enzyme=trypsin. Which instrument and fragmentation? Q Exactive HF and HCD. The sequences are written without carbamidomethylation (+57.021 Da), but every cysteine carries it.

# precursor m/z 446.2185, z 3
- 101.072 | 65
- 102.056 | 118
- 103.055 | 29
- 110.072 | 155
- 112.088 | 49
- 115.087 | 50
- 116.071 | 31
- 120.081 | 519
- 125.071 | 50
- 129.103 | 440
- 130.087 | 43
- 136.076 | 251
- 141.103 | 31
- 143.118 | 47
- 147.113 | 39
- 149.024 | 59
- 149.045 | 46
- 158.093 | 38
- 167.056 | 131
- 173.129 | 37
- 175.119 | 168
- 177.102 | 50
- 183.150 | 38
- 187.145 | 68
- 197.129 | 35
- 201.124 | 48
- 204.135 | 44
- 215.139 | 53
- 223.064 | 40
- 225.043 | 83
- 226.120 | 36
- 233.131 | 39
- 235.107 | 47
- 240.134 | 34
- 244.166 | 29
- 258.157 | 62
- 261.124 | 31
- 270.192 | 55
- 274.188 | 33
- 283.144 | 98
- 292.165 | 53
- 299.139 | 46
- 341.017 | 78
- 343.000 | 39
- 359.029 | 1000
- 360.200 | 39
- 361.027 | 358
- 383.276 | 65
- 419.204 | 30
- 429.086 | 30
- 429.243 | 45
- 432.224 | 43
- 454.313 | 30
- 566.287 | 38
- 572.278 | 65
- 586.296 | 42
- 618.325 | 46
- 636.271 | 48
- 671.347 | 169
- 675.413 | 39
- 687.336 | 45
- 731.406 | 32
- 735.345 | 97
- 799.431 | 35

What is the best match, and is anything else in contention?
FYYKVM[+15.9949]EGQR, probable

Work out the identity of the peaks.
175.119 (y1); 360.200 (y3); 636.271 (y5); 735.345 (y6); 432.224 (y7++); 158.093 (y1-NH3); 572.278 (y5-CH4SO); 671.347 (y6-CH4SO); 283.144 (a2); 101.072 (imm. Q); 102.056 (imm. E); 112.088 (imm. R-NH3); 120.081 (imm. F); 136.076 (imm. Y)

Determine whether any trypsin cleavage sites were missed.
The enzyme failed to cut after K4, giving a count of 1.

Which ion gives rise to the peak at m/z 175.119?
m/z 175.119 is assigned as y1, that is, the last residue (R), charge 1+.

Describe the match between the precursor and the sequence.
The calculated m/z is 446.2167, so the error is +4.1 ppm.